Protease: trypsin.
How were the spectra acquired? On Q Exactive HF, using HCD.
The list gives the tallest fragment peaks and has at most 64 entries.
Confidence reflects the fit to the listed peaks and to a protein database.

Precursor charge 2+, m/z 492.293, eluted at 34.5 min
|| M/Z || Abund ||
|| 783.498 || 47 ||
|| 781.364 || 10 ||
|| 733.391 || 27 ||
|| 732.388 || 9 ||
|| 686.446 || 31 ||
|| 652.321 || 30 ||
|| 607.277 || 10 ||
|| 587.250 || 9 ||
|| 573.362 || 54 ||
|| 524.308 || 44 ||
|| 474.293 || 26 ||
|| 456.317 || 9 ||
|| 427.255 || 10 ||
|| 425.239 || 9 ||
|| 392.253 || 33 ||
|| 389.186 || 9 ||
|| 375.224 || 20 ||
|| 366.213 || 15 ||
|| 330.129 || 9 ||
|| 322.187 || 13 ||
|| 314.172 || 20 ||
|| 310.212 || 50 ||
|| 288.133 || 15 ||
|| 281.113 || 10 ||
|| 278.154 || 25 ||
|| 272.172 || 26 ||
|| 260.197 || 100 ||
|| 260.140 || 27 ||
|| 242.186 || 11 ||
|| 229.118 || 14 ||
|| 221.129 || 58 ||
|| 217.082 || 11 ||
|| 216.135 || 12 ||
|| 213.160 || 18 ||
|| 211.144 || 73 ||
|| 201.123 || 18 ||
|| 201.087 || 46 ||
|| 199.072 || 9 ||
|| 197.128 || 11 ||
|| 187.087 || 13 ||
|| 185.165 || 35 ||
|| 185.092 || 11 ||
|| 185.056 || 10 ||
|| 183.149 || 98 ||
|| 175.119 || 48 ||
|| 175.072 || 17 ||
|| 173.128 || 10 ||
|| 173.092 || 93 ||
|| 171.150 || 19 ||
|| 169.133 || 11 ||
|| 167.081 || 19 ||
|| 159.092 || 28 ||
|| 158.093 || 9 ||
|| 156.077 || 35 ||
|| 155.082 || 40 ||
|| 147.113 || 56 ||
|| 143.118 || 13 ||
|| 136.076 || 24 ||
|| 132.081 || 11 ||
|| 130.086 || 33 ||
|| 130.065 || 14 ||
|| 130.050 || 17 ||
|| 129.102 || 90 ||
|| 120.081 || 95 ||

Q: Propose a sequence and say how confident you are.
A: AEPLVVDLK (0.99)

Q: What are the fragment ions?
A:
y1	147.113
y2	260.197
y3	375.224
y4	474.293
y5	573.362
y6	686.446
y7	783.498
y7^2	392.253
b2	201.087
y1-H2O	129.102
y1-NH3	130.086
y2-H2O	242.186
a2	173.092
PLV internal	310.212
VVD internal	314.172
LVVD internal	427.255
PLVVD internal	524.308